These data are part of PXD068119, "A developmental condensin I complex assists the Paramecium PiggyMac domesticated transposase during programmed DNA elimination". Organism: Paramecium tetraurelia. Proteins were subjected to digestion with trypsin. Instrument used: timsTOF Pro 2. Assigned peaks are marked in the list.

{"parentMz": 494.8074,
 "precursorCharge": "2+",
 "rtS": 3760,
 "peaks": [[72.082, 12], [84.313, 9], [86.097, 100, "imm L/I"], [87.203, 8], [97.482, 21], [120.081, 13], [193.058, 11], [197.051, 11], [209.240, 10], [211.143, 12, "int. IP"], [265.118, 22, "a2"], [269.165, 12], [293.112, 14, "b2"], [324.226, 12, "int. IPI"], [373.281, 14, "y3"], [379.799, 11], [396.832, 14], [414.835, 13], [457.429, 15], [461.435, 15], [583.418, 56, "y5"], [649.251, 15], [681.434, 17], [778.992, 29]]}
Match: EYIPIILK [tentative]; EYIPLLLK [tentative]
Mass alone cannot separate the I and L versions.